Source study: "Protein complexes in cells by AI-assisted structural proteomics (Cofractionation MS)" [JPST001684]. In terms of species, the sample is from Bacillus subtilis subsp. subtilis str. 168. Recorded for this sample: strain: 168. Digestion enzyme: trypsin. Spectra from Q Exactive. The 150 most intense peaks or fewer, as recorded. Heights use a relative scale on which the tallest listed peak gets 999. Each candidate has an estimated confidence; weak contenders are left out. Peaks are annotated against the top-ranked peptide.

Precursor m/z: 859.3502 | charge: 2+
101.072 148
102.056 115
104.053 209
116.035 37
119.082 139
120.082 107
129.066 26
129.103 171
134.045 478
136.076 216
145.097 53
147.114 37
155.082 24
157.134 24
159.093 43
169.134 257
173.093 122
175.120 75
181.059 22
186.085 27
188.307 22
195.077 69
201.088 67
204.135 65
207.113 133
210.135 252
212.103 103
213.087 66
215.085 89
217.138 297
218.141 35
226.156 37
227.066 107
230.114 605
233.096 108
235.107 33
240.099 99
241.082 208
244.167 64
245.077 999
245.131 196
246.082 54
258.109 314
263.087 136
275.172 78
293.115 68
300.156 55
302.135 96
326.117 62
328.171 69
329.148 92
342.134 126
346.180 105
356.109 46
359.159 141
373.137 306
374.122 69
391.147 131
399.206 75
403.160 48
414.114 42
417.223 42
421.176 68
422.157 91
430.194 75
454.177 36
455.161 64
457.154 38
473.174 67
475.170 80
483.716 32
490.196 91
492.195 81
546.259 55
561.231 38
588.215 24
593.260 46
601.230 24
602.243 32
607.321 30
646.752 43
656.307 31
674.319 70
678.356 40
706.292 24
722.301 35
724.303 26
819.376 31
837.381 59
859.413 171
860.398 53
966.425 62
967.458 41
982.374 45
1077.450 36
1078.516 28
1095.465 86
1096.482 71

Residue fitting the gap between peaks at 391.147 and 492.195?
Spacing 101.048 -> threonine (T), residue mass 101.048.

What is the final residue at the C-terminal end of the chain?
Aspartate (D)

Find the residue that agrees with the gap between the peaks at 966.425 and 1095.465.
The gap equals 129.040 and corresponds to glutamate (E), which has a residue mass of 129.043.

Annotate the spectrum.
ion	m/z
y1	134.045
y2	263.087
y3	391.147
y4	492.195
b2	245.131
b3	346.180
b5	546.259
b6	674.319
b7	837.381
b8	966.425
b9	1095.465
y1-H2O	116.035
y2-H2O	245.077
y3-H2O	373.137
y3-NH3	374.122
y4-NH3	475.170
b3-H2O	328.171
b4-H2O	399.206
b6-H2O	656.307
b7-H2O	819.376
b9-H2O	1077.450
a2	217.138
TA-CO internal	145.097
TA-H2O internal	155.082
TA internal	173.093
AE internal	201.088
TQ-H2O internal	212.103
MT-H2O internal	215.085
TQ internal	230.114
MT internal	233.096
EQ-H2O internal	240.099
EQ internal	258.109
YE internal	293.115
TAE internal	302.135
AEQ internal	329.148
TQE internal	359.159
EQY-H2O internal	403.160
EQY internal	421.176
YEE internal	422.157
TAEQ internal	430.194
EMTQ internal	490.196
imm(Q)	101.072
imm(E)	102.056
imm(M)	104.053
imm(Y)	136.076
a2 isotope	218.141
y2-H2O isotope	246.082

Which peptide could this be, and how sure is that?
1. LMTAEQYEEMTQED: 99%

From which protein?
Glycine cleavage system H protein (gcvH, O32174), residues 114 to 127.

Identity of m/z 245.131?
The signal at m/z 245.131 is annotated b2: the first 2 residues (LM), charge 1+.

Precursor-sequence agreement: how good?
From the calculated m/z, 859.3502, an error of 0.0 ppm follows.

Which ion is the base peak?
You are looking at y2-H2O at m/z 245.077, which corresponds to the last 2 residues (ED), charge 1+ after loss of water.